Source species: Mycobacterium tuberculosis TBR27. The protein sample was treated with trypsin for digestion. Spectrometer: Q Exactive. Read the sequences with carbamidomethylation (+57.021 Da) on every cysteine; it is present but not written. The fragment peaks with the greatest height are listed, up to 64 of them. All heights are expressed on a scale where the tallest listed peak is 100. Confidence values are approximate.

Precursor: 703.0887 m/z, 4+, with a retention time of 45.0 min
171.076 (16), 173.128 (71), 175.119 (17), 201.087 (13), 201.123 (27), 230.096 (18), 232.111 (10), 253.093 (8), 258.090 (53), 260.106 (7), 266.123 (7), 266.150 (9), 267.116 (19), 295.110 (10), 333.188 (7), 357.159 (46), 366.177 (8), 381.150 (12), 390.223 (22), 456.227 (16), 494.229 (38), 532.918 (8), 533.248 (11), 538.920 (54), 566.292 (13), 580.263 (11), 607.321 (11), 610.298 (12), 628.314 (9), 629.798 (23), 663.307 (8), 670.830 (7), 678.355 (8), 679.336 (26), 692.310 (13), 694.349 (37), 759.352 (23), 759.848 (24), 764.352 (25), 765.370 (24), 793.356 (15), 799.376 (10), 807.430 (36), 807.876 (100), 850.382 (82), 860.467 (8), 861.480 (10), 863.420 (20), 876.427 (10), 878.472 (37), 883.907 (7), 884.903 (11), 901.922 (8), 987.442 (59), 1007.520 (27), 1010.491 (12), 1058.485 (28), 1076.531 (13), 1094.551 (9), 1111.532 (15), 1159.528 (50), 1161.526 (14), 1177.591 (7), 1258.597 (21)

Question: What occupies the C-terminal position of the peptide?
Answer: R = arginine.

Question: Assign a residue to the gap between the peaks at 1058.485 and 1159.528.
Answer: The difference is 101.043, which corresponds to threonine (T), residue mass 101.048.

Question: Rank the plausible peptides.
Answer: {"SLIDHQLAESTPCVVTAHGTTCQQR": "confident"}

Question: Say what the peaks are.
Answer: y14++ (807.876), y7 (850.382), a2 (173.128), y8 (987.442), y14+++ (538.920), internal PC (258.090), y10 (1159.528), internal PCV (357.159), y8++ (494.229), b6 (694.349), b8 (878.472), b7 (807.430), y9 (1058.485), b9 (1007.520), b2 (201.123), y12++ (679.336), y13++ M+1 (759.848), y13++ (759.352), y11++ (629.798), y11 (1258.597), internal PC-CO (230.096), y1 (175.119), internal PCVV (456.227), y6 (793.356), internal AE (201.087), b10-H2O (1076.531), b5 (566.292), y5 (692.310), internal DHQ (381.150), y10++ (580.263), internal CV-CO (232.111), y14-NH3++ (799.376), b16++ (876.427), internal PCVVTA (628.314), b10 (1094.551), y16++ (901.922), b8-H2O (860.467), internal IDH (366.177), internal DH (253.093), internal CV (260.106), internal HQ (266.123), y12-NH3++ (670.830), b11-H2O (1177.591)